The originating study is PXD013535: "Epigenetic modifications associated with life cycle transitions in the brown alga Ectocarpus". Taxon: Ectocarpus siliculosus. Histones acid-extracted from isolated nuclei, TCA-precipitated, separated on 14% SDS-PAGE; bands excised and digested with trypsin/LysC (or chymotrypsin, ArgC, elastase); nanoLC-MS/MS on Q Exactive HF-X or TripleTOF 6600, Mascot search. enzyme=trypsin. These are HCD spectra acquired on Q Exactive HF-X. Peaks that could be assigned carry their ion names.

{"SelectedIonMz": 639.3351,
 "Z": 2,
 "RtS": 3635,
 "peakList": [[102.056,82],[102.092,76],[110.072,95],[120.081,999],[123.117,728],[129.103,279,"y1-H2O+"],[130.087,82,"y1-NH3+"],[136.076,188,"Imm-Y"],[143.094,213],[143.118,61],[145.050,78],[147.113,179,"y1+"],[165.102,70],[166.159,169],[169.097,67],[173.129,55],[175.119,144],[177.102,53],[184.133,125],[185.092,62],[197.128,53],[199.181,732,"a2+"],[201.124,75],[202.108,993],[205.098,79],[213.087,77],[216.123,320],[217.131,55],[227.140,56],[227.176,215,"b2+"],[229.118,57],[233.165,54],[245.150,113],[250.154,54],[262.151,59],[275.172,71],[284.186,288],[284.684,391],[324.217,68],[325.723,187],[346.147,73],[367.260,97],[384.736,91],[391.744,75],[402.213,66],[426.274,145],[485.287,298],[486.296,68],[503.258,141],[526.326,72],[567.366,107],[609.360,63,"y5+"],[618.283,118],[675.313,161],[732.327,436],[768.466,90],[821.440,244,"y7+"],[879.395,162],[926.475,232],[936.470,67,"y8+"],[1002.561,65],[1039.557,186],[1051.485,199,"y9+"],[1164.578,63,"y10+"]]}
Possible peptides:
1. ILDDPDYSLVK (very strong, 99%)
Mods: none
Explained intensity: 21%
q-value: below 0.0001
Protein: Aureochrome 1 (AUR1, D7FMH8)
Organism: Ectocarpus siliculosus